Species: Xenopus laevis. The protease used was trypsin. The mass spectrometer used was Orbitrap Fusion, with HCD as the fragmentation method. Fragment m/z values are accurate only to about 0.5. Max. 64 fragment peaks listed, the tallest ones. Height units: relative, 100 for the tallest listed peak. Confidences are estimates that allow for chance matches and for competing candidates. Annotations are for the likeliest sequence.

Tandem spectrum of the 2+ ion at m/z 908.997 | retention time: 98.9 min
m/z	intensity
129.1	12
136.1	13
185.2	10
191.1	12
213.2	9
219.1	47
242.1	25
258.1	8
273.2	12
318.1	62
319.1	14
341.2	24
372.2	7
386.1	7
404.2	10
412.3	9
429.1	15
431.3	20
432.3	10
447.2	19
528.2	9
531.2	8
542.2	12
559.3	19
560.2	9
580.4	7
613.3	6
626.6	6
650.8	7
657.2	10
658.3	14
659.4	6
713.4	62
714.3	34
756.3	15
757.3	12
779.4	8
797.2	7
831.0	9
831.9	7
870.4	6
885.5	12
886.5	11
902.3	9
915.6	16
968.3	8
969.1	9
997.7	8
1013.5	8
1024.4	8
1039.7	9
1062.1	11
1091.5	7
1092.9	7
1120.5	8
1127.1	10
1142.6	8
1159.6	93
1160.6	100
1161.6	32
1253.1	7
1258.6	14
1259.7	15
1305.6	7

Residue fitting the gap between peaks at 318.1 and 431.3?
The gap amounts to 113.2; the matching residue is leucine or isoleucine (L/I) at residue mass 113.1.

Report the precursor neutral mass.
Mass (neutral) 1815.979 Da, computed as (m/z − 1.00728) × 2.

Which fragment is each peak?
404.2 y3 +EQK, 713.4 y6 +PLV, 915.6 y8 +SD, 1159.6 y10 +PF, 580.4 y10++, 1258.6 y11 +V, 219.1 b2 +AF, 318.1 b3 +V, 431.3 b4 +L, 559.3 b5 +Q, 658.3 b6 +V, 129.1 y1-H2O, 258.1 y2-NH3, 386.1 y3-H2O, 1142.6 y10-NH3, 542.2 b5-NH3, 885.5 b8-NH3, 191.1 a2, 531.2 a5, 560.2 b5 M+1, 659.4 b6 M+1, 714.3 y6 M+1

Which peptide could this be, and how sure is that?
AFVLQVPFSDPLVEQK, 99%

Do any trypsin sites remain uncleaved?
None.

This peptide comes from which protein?
MGC86501 protein (zpy1.S, Q66IN3), residues 442 to 457 (not unique: other genes encoding it, 1).